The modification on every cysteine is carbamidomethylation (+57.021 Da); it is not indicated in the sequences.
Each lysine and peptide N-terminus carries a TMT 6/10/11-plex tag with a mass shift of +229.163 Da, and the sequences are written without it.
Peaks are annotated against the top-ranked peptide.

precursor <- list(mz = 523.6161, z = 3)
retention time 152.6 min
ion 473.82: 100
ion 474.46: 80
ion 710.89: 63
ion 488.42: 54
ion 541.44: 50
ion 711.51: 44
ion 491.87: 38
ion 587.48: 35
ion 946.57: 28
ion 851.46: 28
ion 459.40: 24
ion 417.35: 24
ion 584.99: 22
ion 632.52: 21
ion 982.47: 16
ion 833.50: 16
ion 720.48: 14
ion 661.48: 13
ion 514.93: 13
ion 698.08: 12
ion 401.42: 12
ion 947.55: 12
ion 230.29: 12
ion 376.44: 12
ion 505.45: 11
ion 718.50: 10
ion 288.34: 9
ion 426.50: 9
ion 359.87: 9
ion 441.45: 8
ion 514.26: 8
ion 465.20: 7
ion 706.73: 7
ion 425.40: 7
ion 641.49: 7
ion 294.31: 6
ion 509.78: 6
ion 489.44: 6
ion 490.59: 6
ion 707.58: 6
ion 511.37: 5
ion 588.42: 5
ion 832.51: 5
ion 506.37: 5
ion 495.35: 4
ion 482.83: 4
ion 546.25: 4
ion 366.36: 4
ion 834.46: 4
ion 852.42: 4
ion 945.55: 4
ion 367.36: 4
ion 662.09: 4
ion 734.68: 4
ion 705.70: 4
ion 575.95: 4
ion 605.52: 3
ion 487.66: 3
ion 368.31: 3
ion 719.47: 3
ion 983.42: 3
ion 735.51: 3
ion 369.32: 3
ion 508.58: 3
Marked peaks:
* 288.34 = y2
* 401.42 = y3
* 488.42 = y4
* 587.48 = y5
* 294.31 = y5 2+
* 718.50 = y6
* 359.87 = y6 2+
* 425.40 = y7 2+
* 605.52 = b3
* 720.48 = b4
* 851.46 = b5
* 426.50 = b5 2+
* 982.47 = b6
* 491.87 = b6 2+
* 541.44 = b7 2+
* 584.99 = b8 2+
* 641.49 = b9 2+
* 698.08 = b10 2+
* 832.51 = y7-NH3
* 946.57 = y8-H2O
* 473.82 = y8-H2O 2+
* 833.50 = b5-H2O
* 632.52 = b9-H2O 2+
* 489.44 = y4 M+1
* 588.42 = y5 M+1
* 719.47 = y6 M+1
* 834.46 = b5-H2O M+1
* 852.42 = b5 M+1
* 947.55 = y8-H2O M+1
* 983.42 = b6 M+1
Ranking:
- FDIDMMVSLLR [near certain]
Modifications: only the fixed ones; Molecular formula: C67[13C]4H118N15[15N]O19S2; Share of listed intensity explained: 57%; Cleavages seen: 8 of 10; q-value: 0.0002; Neutral mass: 1567.826 Da; Stretches of unproven order: F1-I3

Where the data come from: Sampled organism(s): Homo sapiens. Enzymatic digestion was performed using trypsin. Acquired on Orbitrap Fusion Lumos with CID. Fragments were measured at unit resolution, so match them within 0.5 m/z.